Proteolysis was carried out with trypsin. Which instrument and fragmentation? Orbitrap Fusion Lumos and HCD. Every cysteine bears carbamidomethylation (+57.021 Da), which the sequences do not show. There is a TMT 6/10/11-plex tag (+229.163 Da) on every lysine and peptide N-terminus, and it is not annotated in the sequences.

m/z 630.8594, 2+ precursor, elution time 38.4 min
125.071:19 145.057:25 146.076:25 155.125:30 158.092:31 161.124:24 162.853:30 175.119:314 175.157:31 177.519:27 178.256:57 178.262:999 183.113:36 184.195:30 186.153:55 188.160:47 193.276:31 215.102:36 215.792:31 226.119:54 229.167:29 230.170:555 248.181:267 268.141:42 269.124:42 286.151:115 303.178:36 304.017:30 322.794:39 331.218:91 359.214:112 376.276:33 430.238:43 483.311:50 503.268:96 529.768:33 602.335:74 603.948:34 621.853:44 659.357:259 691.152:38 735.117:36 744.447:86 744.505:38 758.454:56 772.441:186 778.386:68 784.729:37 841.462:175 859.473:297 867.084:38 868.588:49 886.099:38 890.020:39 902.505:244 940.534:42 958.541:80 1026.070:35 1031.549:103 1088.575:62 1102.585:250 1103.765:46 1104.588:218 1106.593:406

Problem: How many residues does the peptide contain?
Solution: The peptide has 10 residues.

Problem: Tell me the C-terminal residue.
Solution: Residue: arginine (R).

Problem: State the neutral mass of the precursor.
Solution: Applying (m/z − 1.00728) × 2 yields 1259.704 Da.

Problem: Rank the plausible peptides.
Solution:
#1 EGSVGLSVQR 99%

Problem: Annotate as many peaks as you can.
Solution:
158.09  y1-NH3
175.12  y1
230.17  whole tag
286.15  y2-NH3
303.18  y2
331.22  a1
359.21  b1
503.27  b3
602.34  b4
621.85  precursor-H2O++
659.36  b5
744.45  a6
758.45  y7
772.44  b6
841.46  b7-H2O
859.47  b7
902.51  y9
940.53  b8-H2O
958.54  b8

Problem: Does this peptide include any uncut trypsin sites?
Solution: None were missed.

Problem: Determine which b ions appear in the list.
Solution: b1, b3, b4, b5, b6, b7 and b8.

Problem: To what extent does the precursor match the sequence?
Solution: Theory gives m/z 630.8591; the error is then +0.5 ppm.